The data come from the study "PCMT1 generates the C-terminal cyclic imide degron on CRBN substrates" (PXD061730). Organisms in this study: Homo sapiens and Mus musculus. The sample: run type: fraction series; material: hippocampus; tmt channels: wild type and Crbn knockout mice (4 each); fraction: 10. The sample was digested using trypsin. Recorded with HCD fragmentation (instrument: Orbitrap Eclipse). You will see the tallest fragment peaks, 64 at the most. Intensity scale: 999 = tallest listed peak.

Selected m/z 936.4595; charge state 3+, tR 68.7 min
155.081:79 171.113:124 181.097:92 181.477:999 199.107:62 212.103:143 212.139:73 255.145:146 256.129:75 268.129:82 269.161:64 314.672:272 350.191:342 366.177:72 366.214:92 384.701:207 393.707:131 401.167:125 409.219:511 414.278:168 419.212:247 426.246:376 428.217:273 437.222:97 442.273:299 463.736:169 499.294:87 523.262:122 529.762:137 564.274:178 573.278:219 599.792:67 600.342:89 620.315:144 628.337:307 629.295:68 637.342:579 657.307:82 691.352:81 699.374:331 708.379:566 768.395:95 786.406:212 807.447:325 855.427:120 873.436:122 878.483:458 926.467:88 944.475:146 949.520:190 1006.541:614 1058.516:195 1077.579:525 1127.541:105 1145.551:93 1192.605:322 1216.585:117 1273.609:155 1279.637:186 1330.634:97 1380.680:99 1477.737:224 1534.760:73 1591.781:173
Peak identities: 426.246 (y4); 637.342 (y6 +PN); 708.379 (y7 +A); 807.447 (y8 +V); 878.483 (y9 +A); 949.520 (y10 +A); 1006.541 (y11 +G); 1077.579 (y12 +A); 1192.605 (y13 +D); 1279.637 (y14 +S); 1380.680 (y15 +T); 1477.737 (y16 +P); 1534.760 (y17 +G); 1591.781 (y18 +G); 442.273 (b1 +[TMTpro]-H); 499.294 (b2 +G); 628.337 (b3 +E); 314.672 (b3²⁺); 699.374 (b4 +A); 350.191 (b4²⁺); 786.406 (b5 +S); 393.707 (b5²⁺); 873.436 (b6 +S); 437.222 (b6²⁺); 944.475 (b7 +A); 1058.516 (b8 +N); 529.762 (b8²⁺); 1145.551 (b9 +S); 573.278 (b9²⁺); 1216.585 (b10 +A); 1273.609 (b11 +G); 1330.634 (b12 +G); 255.145 (y2-NH3); 409.219 (y4-NH3); 523.262 (y5-NH3); 620.315 (y6-NH3); 691.352 (y7-NH3); 768.395 (b5-H2O); 384.701 (b5-H2O²⁺); 855.427 (b6-H2O); 428.217 (b6-H2O²⁺); 926.467 (b7-H2O); 463.736 (b7-H2O²⁺); 1127.541 (b9-H2O); 564.274 (b9-H2O²⁺); 599.792 (b10-H2O²⁺); 657.307 (b12-NH3²⁺); 414.278 (a1); 600.342 (a3); 155.081 (int(GP)); 171.113 (int(AV)); 181.097 (int(PT-H2O)); 199.107 (int(PT)); 212.103 (int(PN)); 256.129 (int(GPT)); 366.177 (int(PNPG)); 401.167 (int(PTSD))
Ranked matches:
* [TMTpro]-HGEASSANSAGGPTSDAGAAVAPNPGPR, 99%
Modified residues: a TMTpro tag on the N-terminus; Molecular formula: C109[13C]7H184N36[15N]2O43; Precursor mass error: +0.4 ppm; Intensity explained: 88%; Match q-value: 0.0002; Organism: Mus musculus; Residues whose order the peaks leave open: P23-N24, P25-R28